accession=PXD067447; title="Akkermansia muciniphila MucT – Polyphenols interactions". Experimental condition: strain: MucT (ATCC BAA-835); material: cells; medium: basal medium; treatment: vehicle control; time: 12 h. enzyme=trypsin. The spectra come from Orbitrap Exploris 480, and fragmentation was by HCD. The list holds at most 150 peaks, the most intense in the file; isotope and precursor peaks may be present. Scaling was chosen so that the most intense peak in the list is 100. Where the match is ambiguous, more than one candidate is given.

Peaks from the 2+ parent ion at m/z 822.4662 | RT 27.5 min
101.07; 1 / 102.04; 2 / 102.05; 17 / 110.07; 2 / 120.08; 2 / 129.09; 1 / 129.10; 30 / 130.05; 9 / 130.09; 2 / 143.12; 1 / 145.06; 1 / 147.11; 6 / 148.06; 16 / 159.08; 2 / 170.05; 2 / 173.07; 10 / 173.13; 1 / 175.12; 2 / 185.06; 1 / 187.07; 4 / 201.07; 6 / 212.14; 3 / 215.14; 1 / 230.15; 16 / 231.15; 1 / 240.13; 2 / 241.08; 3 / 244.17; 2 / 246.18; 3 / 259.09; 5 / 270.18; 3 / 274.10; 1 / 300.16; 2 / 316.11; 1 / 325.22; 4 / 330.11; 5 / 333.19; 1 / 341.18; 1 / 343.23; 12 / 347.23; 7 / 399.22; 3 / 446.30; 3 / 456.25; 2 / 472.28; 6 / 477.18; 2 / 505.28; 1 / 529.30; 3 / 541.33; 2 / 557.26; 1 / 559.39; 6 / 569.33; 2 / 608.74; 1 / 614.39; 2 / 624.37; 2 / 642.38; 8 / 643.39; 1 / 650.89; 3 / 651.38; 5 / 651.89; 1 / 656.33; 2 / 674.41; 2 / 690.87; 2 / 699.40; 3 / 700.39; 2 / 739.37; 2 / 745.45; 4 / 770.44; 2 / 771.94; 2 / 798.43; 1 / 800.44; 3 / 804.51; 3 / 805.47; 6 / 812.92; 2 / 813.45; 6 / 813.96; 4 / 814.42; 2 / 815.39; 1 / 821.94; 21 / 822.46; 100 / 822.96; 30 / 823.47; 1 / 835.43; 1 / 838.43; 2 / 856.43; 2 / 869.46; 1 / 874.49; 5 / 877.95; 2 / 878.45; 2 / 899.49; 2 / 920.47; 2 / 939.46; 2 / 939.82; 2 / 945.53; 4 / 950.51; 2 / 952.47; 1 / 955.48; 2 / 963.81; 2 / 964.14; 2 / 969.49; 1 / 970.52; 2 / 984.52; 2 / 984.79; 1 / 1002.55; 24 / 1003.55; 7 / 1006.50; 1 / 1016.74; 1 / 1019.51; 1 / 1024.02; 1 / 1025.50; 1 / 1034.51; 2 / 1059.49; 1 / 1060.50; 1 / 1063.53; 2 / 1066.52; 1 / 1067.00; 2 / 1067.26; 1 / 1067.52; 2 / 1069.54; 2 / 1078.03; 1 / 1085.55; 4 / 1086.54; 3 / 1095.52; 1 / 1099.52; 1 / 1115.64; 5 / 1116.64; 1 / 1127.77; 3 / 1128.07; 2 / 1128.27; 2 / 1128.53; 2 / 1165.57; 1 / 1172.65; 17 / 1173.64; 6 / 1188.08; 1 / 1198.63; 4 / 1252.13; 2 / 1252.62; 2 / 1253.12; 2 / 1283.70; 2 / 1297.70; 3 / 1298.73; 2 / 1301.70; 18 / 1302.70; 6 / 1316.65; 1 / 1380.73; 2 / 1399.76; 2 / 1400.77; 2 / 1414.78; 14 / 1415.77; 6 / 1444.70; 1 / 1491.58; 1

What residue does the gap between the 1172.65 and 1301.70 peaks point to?
The observed gap, 129.05, agrees with the residue mass of glutamate (E), 129.04.

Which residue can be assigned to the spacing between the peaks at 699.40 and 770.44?
For a gap of 71.04, the match is alanine (A), with residue mass 71.04.

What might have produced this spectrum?
* TKIEGLGAEADLVTVK 99%

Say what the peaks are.
822.46 = p^2 | 822.96 = p^2 iso1 | 129.10 = y1-H2O | 1002.55 = y10 | 1301.70 = y13 | 102.05 = imm. E | 1172.65 = y12 | 230.15 = b2 | 1414.78 = y14 | 343.23 = b3 | 642.38 = b6 | 347.23 = y3 | 1003.55 = y10 iso1 | 147.11 = y1 | 813.45 = p-H2O^2 | 1302.70 = y13 iso1 | 472.28 = b4 | 559.39 = y5 | 1115.64 = y11 | 874.49 = y8 | 187.07 = internal EG | 945.53 = y9 | 1198.63 = b12 | 325.22 = b3-H2O | 745.45 = y7 | 1085.55 = b11 | 1297.70 = b13 | 399.22 = internal ADLV | 446.30 = y4 | 246.18 = y2 | 212.14 = b2-H2O | 529.30 = b5 | 699.40 = b7 | 624.37 = b6-H2O | 1380.73 = b14-H2O | 771.94 = y15^2 | 690.87 = b14-H2O^2 | 130.09 = y1-NH3 | 970.52 = b10 | 300.16 = internal IEG | 614.39 = a6 | 899.49 = b9 | 159.08 = internal EG-CO | 770.44 = b8 | 674.41 = y6 | 643.39 = b6 iso1 | 316.11 = internal EAD | 231.15 = b2 iso1 | 1116.64 = y11 iso1

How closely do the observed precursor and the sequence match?
By calculation the m/z is 822.4644, which means an error of +2.2 ppm.

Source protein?
Large ribosomal subunit protein bL9 (rplI, B2URE5), residues 10 to 25.

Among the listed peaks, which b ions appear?
b2, b3, b4, b5, b6, b7, b8, b9, b10, b11, b12 and b13.

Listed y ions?
y1, y2, y3, y4, y5, y6, y7, y8, y9, y10, y11, y12, y13, y14 and y15.